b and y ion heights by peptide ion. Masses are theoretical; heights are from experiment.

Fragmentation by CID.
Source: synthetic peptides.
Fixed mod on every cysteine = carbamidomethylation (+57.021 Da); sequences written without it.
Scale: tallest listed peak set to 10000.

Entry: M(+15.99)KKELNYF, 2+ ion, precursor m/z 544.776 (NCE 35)
x:166.086; y:870; label:y1
x:276.138; y:1594; label:b2
x:323.683; y:290; label:b5 2+
x:329.150; y:6230; label:y2
x:380.705; y:724; label:b6 2+
x:404.233; y:1160; label:b3
x:407.211; y:290; label:y6 2+
x:443.193; y:724; label:y3
x:462.236; y:10000; label:b7 2+
x:471.258; y:6230; label:y7 2+
x:533.275; y:3188; label:b4
x:556.277; y:580; label:y4
x:646.359; y:5361; label:b5
x:685.319; y:1305; label:y5
x:760.402; y:7100; label:b6
x:813.414; y:3623; label:y6
x:923.466; y:1740; label:b7
x:941.509; y:1449; label:y7

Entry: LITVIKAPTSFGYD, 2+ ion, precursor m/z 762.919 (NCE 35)
x:227.175; y:500; label:b2
x:297.108; y:900; label:y2
x:328.223; y:900; label:b3
x:354.130; y:700; label:y3
x:427.292; y:2600; label:b4
x:501.198; y:1100; label:y4
x:512.824; y:900; label:b10 2+
x:540.376; y:4700; label:b5
x:549.777; y:400; label:y10 2+
x:586.358; y:200; label:b11 2+
x:588.230; y:1000; label:y5
x:599.311; y:3101; label:y11 2+
x:614.869; y:1100; label:b12 2+
x:649.835; y:3000; label:y12 2+
x:668.471; y:2800; label:b6
x:689.278; y:600; label:y6
x:696.400; y:6499; label:b13 2+
x:706.377; y:600; label:y13 2+
x:739.508; y:6099; label:b7
x:786.330; y:6699; label:y7
x:836.560; y:500; label:b8
x:857.368; y:10000; label:y8
x:937.608; y:1400; label:b9
x:985.463; y:7998; label:y9
x:1024.640; y:1899; label:b10
x:1098.547; y:7598; label:y10
x:1171.708; y:3201; label:b11
x:1197.615; y:1400; label:y11
x:1228.730; y:2300; label:b12
x:1298.663; y:4500; label:y12

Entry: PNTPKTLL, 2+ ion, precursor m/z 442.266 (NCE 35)
x:132.102; y:1428; label:y1
x:212.103; y:6855; label:b2
x:245.186; y:4285; label:y2
x:269.653; y:571; label:b5 2+
x:313.151; y:6001; label:b3
x:320.177; y:4856; label:b6 2+
x:336.718; y:857; label:y6 2+
x:346.234; y:857; label:y3
x:376.719; y:10000; label:b7 2+
x:393.740; y:857; label:y7 2+
x:410.203; y:3428; label:b4
x:474.329; y:571; label:y4
x:538.298; y:1428; label:b5
x:571.381; y:7998; label:y5
x:639.346; y:9429; label:b6
x:672.429; y:7427; label:y6
x:752.430; y:4856; label:b7
x:786.472; y:2571; label:y7

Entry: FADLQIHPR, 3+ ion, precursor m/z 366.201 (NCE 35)
x:219.113; y:1200; label:b2
x:272.172; y:700; label:y2
x:325.690; y:300; label:y5 2+
x:334.140; y:200; label:b3
x:382.232; y:800; label:y6 2+
x:409.231; y:500; label:y3
x:413.216; y:100; label:b7 2+
x:439.746; y:10000; label:y7 2+
x:475.264; y:4199; label:y8 2+
x:522.315; y:400; label:y4
x:650.373; y:200; label:y5

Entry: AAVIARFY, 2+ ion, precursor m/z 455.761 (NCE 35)
x:143.081; y:800; label:b2
x:182.081; y:1801; label:y1
x:242.150; y:4399; label:b3
x:329.150; y:2000; label:y2
x:335.190; y:200; label:y5 2+
x:355.234; y:4299; label:b4
x:365.224; y:600; label:b7 2+
x:384.724; y:7402; label:y6 2+
x:420.242; y:300; label:y7 2+
x:426.271; y:1600; label:b5
x:485.251; y:2100; label:y3
x:556.288; y:10000; label:y4
x:582.372; y:2100; label:b6
x:669.372; y:8901; label:y5
x:729.441; y:2900; label:b7
x:768.440; y:3201; label:y6

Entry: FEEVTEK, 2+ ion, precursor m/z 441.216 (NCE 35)
x:147.113; y:100; label:y1
x:276.155; y:200; label:y2
x:277.118; y:3601; label:b2
x:377.203; y:700; label:y3
x:406.161; y:500; label:b3
x:476.271; y:900; label:y4
x:505.229; y:300; label:b4
x:605.314; y:10000; label:y5
x:606.277; y:2200; label:b5
x:734.357; y:1200; label:y6
x:735.320; y:500; label:b6

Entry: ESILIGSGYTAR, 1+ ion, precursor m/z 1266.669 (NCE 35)
x:443.250; y:400; label:b4
x:510.267; y:500; label:y4
x:556.334; y:100; label:b5
x:567.289; y:600; label:y5
x:613.356; y:100; label:b6
x:654.321; y:600; label:y6
x:711.342; y:1000; label:y7
x:757.409; y:200; label:b8
x:824.426; y:600; label:y8
x:920.472; y:700; label:b9
x:937.510; y:800; label:y9
x:1050.594; y:500; label:y10
x:1092.557; y:100; label:b11
x:1137.626; y:10000; label:y11

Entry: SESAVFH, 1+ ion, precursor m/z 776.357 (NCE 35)
x:217.082; y:400; label:b2
x:303.145; y:10000; label:y2
x:304.114; y:900; label:b3
x:375.151; y:200; label:b4
x:402.214; y:1700; label:y3
x:473.251; y:1200; label:y4
x:474.219; y:2900; label:b5
x:560.283; y:9399; label:y5
x:621.288; y:5098; label:b6
x:689.325; y:200; label:y6

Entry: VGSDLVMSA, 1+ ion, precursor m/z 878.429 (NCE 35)
x:359.156; y:800; label:b4
x:407.196; y:400; label:y4
x:472.240; y:2900; label:b5
x:520.280; y:500; label:y5
x:571.309; y:8398; label:b6
x:702.349; y:10000; label:b7
x:722.339; y:200; label:y7
x:779.360; y:200; label:y8
x:789.381; y:4399; label:b8

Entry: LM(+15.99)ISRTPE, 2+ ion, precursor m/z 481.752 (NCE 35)
x:245.113; y:2100; label:y2
x:261.127; y:3601; label:b2
x:346.161; y:600; label:y3
x:351.693; y:300; label:y6 2+
x:359.699; y:200; label:b6 2+
x:374.211; y:1300; label:b3
x:408.226; y:400; label:b7 2+
x:425.210; y:1400; label:y7 2+
x:461.243; y:300; label:b4
x:502.262; y:600; label:y4
x:589.294; y:3701; label:y5
x:617.344; y:500; label:b5
x:702.378; y:10000; label:y6
x:718.392; y:2400; label:b6
x:849.413; y:300; label:y7

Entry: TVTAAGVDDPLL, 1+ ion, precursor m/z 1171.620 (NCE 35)
x:342.239; y:600; label:y3
x:444.245; y:300; label:b5
x:457.266; y:600; label:y4
x:501.267; y:600; label:b6
x:572.293; y:700; label:y5
x:600.335; y:2100; label:b7
x:671.361; y:800; label:y6
x:715.362; y:2900; label:b8
x:728.383; y:5098; label:y7
x:799.420; y:3101; label:y8
x:830.389; y:10000; label:b9
x:870.457; y:3401; label:y9
x:927.442; y:1200; label:b10
x:971.504; y:6499; label:y10
x:1040.526; y:6401; label:b11

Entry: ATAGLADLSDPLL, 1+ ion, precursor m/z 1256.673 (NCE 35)
x:414.235; y:200; label:b5
x:457.266; y:200; label:y4
x:485.272; y:300; label:b6
x:600.299; y:800; label:b7
x:657.382; y:400; label:y6
x:713.383; y:2900; label:b8
x:772.409; y:900; label:y7
x:800.415; y:1300; label:b9
x:843.446; y:600; label:y8
x:915.442; y:10000; label:b10
x:956.530; y:300; label:y9
x:1012.495; y:400; label:b11
x:1013.551; y:900; label:y10
x:1084.589; y:900; label:y11
x:1125.579; y:6499; label:b12